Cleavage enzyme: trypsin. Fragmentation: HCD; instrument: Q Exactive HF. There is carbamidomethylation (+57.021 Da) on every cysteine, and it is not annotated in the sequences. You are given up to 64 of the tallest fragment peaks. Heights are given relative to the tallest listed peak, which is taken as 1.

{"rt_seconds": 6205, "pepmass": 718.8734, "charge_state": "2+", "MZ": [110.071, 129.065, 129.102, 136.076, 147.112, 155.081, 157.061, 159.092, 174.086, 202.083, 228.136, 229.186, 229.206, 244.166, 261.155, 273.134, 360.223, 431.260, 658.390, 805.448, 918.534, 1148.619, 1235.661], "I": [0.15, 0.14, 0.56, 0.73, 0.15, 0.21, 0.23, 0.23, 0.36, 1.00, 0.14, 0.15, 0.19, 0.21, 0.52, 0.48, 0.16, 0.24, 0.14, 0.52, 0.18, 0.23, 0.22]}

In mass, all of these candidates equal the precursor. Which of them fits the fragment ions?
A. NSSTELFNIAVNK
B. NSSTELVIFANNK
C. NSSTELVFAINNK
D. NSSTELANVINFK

Choice A, NSSTELFNIAVNK.

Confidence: near certain
Matched peaks: 129.102 (y1-H2O) | 147.112 (y1) | 174.086 (a2) | 202.083 (b2) | 261.155 (y2) | 360.223 (y3) | 431.260 (y4) | 658.390 (y6) | 805.448 (y7) | 918.534 (y8) | 1148.619 (y10) | 1235.661 (y11)